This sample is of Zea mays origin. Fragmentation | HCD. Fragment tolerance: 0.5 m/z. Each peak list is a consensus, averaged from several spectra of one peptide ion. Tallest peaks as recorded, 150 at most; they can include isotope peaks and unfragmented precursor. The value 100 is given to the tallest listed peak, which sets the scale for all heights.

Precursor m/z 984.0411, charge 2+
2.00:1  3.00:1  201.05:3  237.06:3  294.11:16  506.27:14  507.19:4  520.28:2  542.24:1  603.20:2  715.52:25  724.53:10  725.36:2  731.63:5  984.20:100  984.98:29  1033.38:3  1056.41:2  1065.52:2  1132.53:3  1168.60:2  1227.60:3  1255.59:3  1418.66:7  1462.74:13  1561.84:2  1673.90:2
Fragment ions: 294.11 y2 +FK, 520.28 y4 +IL, 1227.60 y11, 731.63 y13 2+ +PH, 506.27 b5, 724.53 b14 2+, 1673.90 b16 +IL, 715.52 b14-H2O 2+, 507.19 b5 isotope
Putative IDs:
#1 VLVGHPHYEVTGGTILFK [90%]
Theoretical neutral mass: 1966.0676 Da
Order not shown by the fragments: V1-H5, P6-H7, Y8-T14, F17-K18